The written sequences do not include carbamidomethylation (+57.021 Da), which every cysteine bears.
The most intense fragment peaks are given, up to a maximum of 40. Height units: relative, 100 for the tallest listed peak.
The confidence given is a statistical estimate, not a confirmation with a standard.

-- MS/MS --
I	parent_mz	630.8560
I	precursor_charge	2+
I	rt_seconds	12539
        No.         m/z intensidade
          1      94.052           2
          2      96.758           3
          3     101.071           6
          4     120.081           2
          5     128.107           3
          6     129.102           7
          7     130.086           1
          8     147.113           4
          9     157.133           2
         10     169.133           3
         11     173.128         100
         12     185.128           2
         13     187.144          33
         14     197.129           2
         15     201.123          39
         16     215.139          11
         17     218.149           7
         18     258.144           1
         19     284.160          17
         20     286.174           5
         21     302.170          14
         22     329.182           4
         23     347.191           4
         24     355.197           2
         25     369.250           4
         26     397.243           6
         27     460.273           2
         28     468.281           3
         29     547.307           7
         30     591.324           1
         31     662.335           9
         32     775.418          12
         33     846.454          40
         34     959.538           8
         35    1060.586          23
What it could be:
#1 TVTIALDSLEAK, 0.99
Modifications: none
Calculated mass: 1259.6973 Da
Precursor mass error: +0.1 ppm
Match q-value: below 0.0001
From protein: Aldehyde dehydrogenase domain-containing protein (TRIADDRAFT_37388, B3RSM9)
Position in protein: 483-494
Measured neutral mass: 1259.697 Da
Annotated peaks: {"y1": 147.113, "y2": 218.149, "y3": 347.191, "y4": 460.273, "y5": 547.307, "y6": 662.335, "y7": 775.418, "y8": 846.454, "y9": 959.538, "y10": 1060.586, "b2": 201.123, "b3": 302.170, "y1-H2O": 129.102, "y1-NH3": 130.086, "y3-H2O": 329.182, "b3-H2O": 284.160, "b4-H2O": 397.243, "b5-H2O": 468.281, "a2": 173.128, "internal-IA-CO": 157.133, "internal-IA": 185.128, "internal-TI-CO": 187.144, "internal-TI-H2O": 197.129, "internal-TI": 215.139, "internal-TIA": 286.174}

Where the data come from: The sample was taken from Trichoplax sp. H2. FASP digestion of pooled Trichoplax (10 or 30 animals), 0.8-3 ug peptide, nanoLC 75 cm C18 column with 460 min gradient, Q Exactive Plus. The sample: material: whole animals. The protease used was trypsin. Peptide fragmentation: HCD.